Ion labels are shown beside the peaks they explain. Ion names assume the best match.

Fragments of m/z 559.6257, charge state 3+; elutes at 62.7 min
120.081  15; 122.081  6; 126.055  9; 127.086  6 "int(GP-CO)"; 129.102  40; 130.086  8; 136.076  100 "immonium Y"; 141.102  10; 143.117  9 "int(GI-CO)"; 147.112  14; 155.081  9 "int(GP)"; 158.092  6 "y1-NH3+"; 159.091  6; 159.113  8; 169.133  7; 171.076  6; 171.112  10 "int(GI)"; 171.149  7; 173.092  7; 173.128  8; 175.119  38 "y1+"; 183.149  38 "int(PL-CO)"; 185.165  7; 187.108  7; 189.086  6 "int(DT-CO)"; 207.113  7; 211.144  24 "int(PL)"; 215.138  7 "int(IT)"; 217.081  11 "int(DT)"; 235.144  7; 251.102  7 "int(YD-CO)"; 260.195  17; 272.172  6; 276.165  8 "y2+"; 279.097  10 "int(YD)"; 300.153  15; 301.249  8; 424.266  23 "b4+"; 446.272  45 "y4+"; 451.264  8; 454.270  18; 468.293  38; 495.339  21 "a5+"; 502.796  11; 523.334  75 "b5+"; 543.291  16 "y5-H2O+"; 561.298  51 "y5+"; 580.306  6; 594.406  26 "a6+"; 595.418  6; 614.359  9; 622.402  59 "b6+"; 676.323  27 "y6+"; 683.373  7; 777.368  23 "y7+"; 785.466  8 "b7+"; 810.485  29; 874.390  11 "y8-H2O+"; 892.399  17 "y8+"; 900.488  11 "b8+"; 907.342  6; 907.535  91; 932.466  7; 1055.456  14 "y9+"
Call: RGPLVVYDTDN[+0.9840]GITR 99%
Modifications: deamidation on N11
Elemental formula: C72H117N21O25
Calculated mass: 1675.8529 Da
Precursor mass error: +1.4 ppm
Matched intensity: 61%
Bond coverage: 10 of 14
Source protein: Large ribosomal subunit protein uL4 C-terminal domain-containing protein (PANT1444_LOCUS7470, A0A7S0EDW9)
Location: 203-217
Residues the ladder does not order: R1-L4, G12-I13

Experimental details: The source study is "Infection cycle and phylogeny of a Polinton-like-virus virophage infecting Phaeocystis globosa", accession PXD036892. Conditions of this sample: method: Q Exactive HF. Digestion protease: trypsin. How were the ions fragmented? By HCD.